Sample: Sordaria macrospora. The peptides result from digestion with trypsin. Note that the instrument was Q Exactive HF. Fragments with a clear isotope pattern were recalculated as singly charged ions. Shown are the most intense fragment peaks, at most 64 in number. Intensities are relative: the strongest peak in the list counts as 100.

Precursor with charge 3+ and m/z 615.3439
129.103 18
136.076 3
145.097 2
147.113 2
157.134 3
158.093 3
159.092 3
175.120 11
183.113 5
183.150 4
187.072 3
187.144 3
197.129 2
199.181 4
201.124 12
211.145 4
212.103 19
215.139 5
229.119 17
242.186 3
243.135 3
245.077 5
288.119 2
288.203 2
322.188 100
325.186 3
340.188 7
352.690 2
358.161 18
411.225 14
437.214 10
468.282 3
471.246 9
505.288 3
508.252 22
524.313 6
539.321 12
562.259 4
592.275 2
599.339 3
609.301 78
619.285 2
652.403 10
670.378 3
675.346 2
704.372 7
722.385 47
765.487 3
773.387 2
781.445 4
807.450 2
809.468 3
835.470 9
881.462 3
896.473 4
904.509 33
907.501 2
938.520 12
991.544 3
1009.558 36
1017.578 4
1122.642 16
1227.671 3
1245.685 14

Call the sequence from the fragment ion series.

Taking the precursor at m/z 615.3439 with its charge of 3+, we get a neutral mass of 1843.010 Da.

y series (read from the C-terminus; start 19.018, water plus a proton):
y1 175.120: +156.102 = R
y2 322.188: +147.068 = F
y3 437.214: +115.026 = D
y4 508.252: +71.038 = A
y5 609.301: +101.049 = T
y6 722.385: +113.084 = L/I
y7 835.470: +113.085 = L/I
y? 1245.685: +410.215 = an unassigned stretch
What is left from the last y ion to MH+: 598.33 = an unassigned stretch

With a proton (1.007) as the starting point, the b ladder from the N-terminus reads:
b2 229.119: +228.112 = maybe D + L/I, or E + V, or M + P; order not shown
b3 358.161: +129.042 = E
b4 471.246: +113.085 = L/I
b5 599.339: +128.093 = K
b? 938.520: +339.181 = an unassigned stretch
b? 1009.558: +71.038 = A
b? 1122.642: +113.084 = L/I

The steps fix [gap 228.112]ELK[gap 339.181]ALLTADFR, where a mass stands for residues that they leave open. I and L are not distinguished.

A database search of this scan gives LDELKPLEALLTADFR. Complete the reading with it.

228.112 Da is LD, whose residues add up to 228.111.
339.181 Da is PLE, whose residues add up to 339.179.
Its calculated mass is 1843.009 Da, and the precursor gives 1843.010.

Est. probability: 99%
Peak labels:
y1-NH3 158.09
y1 175.12
internal PL-CO 183.15
internal AD 187.07
internal LT-CO 187.14
internal LT-H2O 197.13
a2 201.12
internal PL 211.15
internal LT 215.14
b2 229.12
internal LK 242.19
internal EL 243.14
internal DE 245.08
internal TAD 288.12
y2 322.19
b6-NH3²⁺ 340.19
y6-H2O²⁺ 352.69
b3 358.16
internal PLEA 411.23
y3 437.21
internal ELKP 468.28
b4 471.25
y4 508.25
y5-NH3 592.28
b5 599.34
y5 609.30
y6-H2O 704.37
y6 722.39
y7 835.47
b8 938.52
b9-H2O 991.54
b9 1009.56
b10 1122.64
y11-H2O 1227.67
y11 1245.69